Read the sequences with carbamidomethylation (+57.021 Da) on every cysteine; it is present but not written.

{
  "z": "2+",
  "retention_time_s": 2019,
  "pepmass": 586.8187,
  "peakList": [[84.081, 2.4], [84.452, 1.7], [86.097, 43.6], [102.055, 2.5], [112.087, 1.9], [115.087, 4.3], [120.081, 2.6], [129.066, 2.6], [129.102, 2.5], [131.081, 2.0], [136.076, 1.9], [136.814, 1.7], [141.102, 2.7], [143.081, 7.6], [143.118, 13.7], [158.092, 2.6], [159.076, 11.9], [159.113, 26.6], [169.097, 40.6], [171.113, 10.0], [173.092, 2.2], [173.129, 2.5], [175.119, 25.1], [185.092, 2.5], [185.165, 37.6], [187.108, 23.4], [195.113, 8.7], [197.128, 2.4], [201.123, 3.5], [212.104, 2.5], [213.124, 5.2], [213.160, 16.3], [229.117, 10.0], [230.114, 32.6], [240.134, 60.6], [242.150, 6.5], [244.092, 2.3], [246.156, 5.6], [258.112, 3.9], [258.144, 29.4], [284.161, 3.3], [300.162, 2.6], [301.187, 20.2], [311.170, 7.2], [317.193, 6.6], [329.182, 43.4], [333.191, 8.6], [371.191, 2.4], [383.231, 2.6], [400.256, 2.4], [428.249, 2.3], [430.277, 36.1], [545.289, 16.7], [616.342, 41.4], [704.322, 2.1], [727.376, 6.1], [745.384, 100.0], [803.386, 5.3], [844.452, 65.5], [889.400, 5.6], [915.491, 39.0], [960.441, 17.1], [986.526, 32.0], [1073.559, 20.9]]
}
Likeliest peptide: VSAAVEADIAAR (high)
Error: +2.7 ppm
Bonds covered: 10 of 11
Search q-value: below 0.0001
Order not shown by the fragments: A7-D8
Ions assigned:
  86.097 Imm-L/I
  102.055 Imm-E
  112.087 Imm-R-NH3
  115.087 int AA-CO
  131.081 int SA-CO
  143.081 int AA
  143.118 int AV-CO
  158.092 y1-NH3
  159.076 int SA
  159.113 a2
  169.097 b2-H2O
  171.113 int AV
  175.119 y1
  187.108 b2
  201.123 int VE-CO
  212.104 int SAA-H2O
  229.117 int VE
  230.114 int SAA
  240.134 b3-H2O
  242.150 int AAV
  246.156 y2
  258.144 b3
  301.187 a4
  311.170 b4-H2O
  317.193 y3
  329.182 b4
  371.191 int AAVE
  400.256 a5
  428.249 b5
  430.277 y4
  616.342 y6
  727.376 y7-H2O
  745.384 y7
  844.452 y8
  915.491 y9
  986.526 y10
  1073.559 y11

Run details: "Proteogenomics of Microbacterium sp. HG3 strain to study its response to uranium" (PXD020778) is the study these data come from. Species sampled: Microbacterium sp. The digest was prepared with trypsin. Acquired on Q Exactive HF.